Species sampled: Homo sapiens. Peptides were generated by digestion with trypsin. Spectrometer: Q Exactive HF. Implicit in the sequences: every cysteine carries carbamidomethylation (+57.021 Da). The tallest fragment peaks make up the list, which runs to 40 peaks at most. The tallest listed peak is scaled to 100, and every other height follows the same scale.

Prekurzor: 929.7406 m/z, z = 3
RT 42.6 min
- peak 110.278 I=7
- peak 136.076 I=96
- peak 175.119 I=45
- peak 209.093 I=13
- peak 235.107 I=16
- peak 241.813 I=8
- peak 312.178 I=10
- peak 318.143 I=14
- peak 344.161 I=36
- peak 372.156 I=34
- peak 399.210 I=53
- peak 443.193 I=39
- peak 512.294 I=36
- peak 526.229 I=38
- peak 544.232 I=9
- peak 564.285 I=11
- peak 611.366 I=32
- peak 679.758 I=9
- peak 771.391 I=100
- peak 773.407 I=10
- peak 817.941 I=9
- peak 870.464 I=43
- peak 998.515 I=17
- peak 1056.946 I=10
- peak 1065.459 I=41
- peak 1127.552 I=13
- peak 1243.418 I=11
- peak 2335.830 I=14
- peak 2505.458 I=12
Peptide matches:
- (pyro)-QPYATNPCKDNNGGCEQVCVLSHR | very high
Molecular formula: C113H175N37O40S3; Mass error: +1.5 ppm; Matched intensity: 88%; Protein: Low-density lipoprotein receptor-related protein 2 (LRP2, P98164); Precursor neutral mass: 2786.200 Da
Matched peaks:
- peak 110.278 I=7 "n/a"
- peak 136.076 I=96 "Imm-Y"
- peak 175.119 I=45 "y1"
- peak 209.093 I=13 "b2"
- peak 235.107 I=16 "int. YA"
- peak 241.813 I=8 "n/a"
- peak 312.178 I=10 "y2"
- peak 318.143 I=14 "n/a"
- peak 344.161 I=36 "a3"
- peak 372.156 I=34 "b3"
- peak 399.210 I=53 "y3"
- peak 443.193 I=39 "b4"
- peak 512.294 I=36 "y4"
- peak 526.229 I=38 "b5-H2O"
- peak 544.232 I=9 "b5"
- peak 564.285 I=11 "y9++"
- peak 611.366 I=32 "y5"
- peak 679.758 I=9 "n/a"
- peak 771.391 I=100 "y6"
- peak 773.407 I=10 "n/a"
- peak 817.941 I=9 "n/a"
- peak 870.464 I=43 "y7"
- peak 998.515 I=17 "y8"
- peak 1056.946 I=10 "y18-NH3++"
- peak 1065.459 I=41 "y18++"
- peak 1127.552 I=13 "y9"
- peak 1243.418 I=11 "n/a"
- peak 2335.830 I=14 "n/a"
- peak 2505.458 I=12 "n/a"